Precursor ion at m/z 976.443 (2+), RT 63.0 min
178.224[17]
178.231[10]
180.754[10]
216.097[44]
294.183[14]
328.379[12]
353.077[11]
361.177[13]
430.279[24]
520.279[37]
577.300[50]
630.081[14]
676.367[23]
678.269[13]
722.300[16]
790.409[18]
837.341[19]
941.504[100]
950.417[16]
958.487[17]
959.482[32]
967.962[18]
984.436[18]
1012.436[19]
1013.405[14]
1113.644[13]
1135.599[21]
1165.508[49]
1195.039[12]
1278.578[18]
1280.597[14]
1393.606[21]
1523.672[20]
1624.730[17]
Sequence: SQLTEDLGGTLDYC[Carbamidomethyl]HSR
ID confidence: fairly confident
Mods: carbamidomethylation on C14
Chemical formula: C80H126N24O31S
Theoretical neutral mass: 1950.8742 Da
Share of listed intensity explained: 24%
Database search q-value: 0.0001
Source protein: Guanine nucleotide exchange factor DBS (MCF2L, O15068)
Species: Homo sapiens
Neutral mass: 1950.871 Da
Stretches of unproven order: S1-Q2, L3-E5, G8-T10, Y13-R17
Matched peaks:
- y5, 722.300
- y6, 837.341
- y7, 950.417
- y10, 1165.508
- y11, 1278.578
- y12, 1393.606
- b2, 216.097

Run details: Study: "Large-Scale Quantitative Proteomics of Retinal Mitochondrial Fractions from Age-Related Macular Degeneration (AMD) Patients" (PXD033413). Source organism: Homo sapiens. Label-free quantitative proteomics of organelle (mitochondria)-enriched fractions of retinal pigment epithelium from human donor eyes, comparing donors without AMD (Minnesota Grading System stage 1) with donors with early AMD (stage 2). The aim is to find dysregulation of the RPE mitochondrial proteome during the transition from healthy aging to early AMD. Sample conditions: material: retinal pigment epithelium, organelle-enriched fraction; clinical group: no AMD (Minnesota Grading System stage 1). Protease for the digest: trypsin. The instrument used was Orbitrap Fusion Lumos.